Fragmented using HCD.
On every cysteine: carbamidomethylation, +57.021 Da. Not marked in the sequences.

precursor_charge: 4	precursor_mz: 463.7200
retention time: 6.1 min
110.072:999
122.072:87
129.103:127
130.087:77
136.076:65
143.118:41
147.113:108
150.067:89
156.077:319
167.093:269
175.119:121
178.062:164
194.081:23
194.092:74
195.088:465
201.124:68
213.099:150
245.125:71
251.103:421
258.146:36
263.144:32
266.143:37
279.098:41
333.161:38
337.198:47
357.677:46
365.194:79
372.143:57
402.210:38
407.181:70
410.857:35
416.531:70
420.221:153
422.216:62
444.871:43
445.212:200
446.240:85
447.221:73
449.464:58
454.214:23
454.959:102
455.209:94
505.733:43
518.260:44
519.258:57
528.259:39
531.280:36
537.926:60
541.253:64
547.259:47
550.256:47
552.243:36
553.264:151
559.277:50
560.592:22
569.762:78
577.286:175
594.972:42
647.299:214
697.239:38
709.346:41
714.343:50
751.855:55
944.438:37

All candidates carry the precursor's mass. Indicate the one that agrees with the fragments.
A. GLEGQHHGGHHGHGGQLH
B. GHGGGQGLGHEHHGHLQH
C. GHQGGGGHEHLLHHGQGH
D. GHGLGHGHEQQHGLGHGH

Answer: D, GHGLGHGHEQQHGLGHGH. Tally of matched b and y ions: 4 for A, 3 for B, 6 for C and 18 for D.

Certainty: 99%
Annotation: {"y1": 156.077, "y2": 213.099, "y4": 407.181, "y6": 577.286, "y7": 714.343, "y7²⁺": 357.677, "y10²⁺": 550.256, "y12²⁺": 647.299, "y16³⁺": 553.264, "y17⁴⁺": 449.464, "b2": 195.088, "b4": 365.194, "b5": 422.216, "b6": 559.277, "b10²⁺": 505.733, "b11²⁺": 569.762, "b13³⁺": 444.871, "b15²⁺": 751.855, "b16³⁺": 547.259, "a2": 167.093, "a4": 337.198, "a6": 531.280, "Imm-H": 110.072}